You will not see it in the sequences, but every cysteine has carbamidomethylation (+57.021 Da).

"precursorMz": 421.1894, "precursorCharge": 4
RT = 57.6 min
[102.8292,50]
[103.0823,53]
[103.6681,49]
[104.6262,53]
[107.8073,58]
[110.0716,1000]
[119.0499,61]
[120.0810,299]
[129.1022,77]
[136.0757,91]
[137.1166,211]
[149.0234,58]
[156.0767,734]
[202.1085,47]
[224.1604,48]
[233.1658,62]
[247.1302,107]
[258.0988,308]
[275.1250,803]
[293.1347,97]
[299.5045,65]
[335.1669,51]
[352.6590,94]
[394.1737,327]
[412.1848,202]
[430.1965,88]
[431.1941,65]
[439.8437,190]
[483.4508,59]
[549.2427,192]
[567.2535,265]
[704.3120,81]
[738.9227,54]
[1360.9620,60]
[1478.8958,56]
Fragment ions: 156.0767: y1, 293.1347: y2, 430.1965: y3, 567.2535: b5, 704.3120: b6, 352.6590: b6^2+, 549.2427: b5-H2O, 275.1250: b5-H2O^2+, 412.1848: b7-H2O^2+, 110.0716: Imm-H
Possible sequences: {"GHRSQ(+0.98)HHHHHHHH": "leaning", "GHRSQHHHHHHHH as its M+1 isotope": "doubtful"}
Deamidation and a 13C precursor both add about 1 Da.
Precursor neutral mass: 1680.728 Da

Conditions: organism=Homo sapiens. Sample details: strain: MCF-7; material: cell lysate; method: SILAC, Q Exactive; silac pair: MCF-7 vs MCF-7 control. Peptides were fragmented with HCD.